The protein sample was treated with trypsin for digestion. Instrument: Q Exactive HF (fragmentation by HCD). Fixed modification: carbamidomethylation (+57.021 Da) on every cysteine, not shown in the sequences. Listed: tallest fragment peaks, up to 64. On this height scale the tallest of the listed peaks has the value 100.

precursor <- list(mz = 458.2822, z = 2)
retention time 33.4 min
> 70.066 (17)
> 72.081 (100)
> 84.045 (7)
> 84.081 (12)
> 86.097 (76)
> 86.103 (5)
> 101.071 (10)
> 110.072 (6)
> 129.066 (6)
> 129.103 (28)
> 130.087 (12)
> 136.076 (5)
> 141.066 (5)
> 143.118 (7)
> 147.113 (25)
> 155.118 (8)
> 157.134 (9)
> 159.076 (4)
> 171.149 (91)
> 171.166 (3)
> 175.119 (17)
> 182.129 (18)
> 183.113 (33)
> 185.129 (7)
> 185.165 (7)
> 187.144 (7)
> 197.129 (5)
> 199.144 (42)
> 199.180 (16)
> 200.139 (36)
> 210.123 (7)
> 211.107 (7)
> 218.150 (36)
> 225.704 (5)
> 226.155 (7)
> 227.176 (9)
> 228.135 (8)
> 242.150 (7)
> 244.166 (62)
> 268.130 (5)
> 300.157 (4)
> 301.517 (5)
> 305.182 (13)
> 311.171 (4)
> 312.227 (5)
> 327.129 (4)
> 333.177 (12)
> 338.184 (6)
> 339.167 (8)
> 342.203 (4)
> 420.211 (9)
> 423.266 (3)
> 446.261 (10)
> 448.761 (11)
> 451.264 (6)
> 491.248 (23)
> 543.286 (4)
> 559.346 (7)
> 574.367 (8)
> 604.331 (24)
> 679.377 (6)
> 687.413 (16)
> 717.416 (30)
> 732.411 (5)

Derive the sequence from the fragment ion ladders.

For precursor m/z 458.2822 and charge 2+: neutral mass 914.550 Da.

From the C-terminus, the y series, with water plus one proton (19.018) as its origin:
y1 147.113: +128.095 = K
y2 218.150: +71.037 = A
y3 305.182: +87.032 = S
y4 420.211: +115.029 = D
y5 491.248: +71.037 = A
y6 604.331: +113.083 = L/I
y7 717.416: +113.085 = L/I
End of the y ladder to MH+: 198.14 = possibly V + V

b-ion ladder, read starting at the N-terminus, from a single proton (1.007):
b2 199.144: +198.137 = possibly V + V
b3 312.227: +113.083 = L/I

What the steps support is [gap 198.137]LLADSAK; they leave the rest open. Any L could be I.

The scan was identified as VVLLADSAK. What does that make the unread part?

VV weighs 198.137, for the gap of 198.137.
Calculated mass 914.544 Da; observed 914.550 Da.

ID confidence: high
Ions assigned:
72.081 → V immonium
171.149 → a2
86.097 → L/I immonium
199.144 → b2
200.139 → y2-18
218.150 → y2
717.416 → y7
129.103 → y1-18
147.113 → y1
604.331 → y6
491.248 → y5
199.180 → int. LL-28
305.182 → y3
84.081 → K-17 immonium
130.087 → y1-17
157.134 → int. LA-28
227.176 → int. LL
420.211 → y4
185.129 → int. LA
141.066 → int. SA-18
312.227 → b3
159.076 → int. SA
300.157 → int. LAD